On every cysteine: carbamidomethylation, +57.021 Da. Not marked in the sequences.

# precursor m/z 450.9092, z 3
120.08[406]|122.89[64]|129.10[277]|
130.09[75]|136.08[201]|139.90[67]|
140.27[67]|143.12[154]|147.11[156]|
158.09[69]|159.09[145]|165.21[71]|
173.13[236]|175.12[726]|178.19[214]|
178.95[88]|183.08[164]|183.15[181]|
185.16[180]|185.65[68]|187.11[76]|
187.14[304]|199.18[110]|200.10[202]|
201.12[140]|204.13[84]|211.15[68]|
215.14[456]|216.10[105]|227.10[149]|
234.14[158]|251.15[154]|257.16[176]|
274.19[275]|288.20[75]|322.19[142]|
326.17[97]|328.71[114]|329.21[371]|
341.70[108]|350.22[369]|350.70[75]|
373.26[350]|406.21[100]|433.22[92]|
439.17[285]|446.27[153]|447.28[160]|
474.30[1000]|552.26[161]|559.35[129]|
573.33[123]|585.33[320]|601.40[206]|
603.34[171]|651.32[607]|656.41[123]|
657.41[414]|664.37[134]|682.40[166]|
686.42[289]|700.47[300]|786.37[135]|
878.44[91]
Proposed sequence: VLHWDPETVVR [99%]
Monoisotopic mass: 1349.7092 Da
Precursor error: -2.5 ppm
Bond coverage: 7 of 10
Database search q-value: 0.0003
Observed mass: 1349.706 Da
Peaks accounted for: y1 (175.12), y2 (274.19), y3 (373.26), y4 (474.30), y5 (603.34), y6^2 (350.70), b3 (350.22), b5 (651.32), b5^2 (326.17), y1-NH3 (158.09), y2-NH3 (257.16), y5-H2O (585.33), y6-H2O^2 (341.70), a2 (185.16), internal HWD (439.17), Imm-W (159.09)

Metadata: The material is from Homo sapiens. Experimental condition: material: retinal pigment epithelium, organelle-enriched fraction; clinical group: no AMD (Minnesota Grading System stage 1). The digest was prepared with trypsin. Recorded on Orbitrap Fusion Lumos.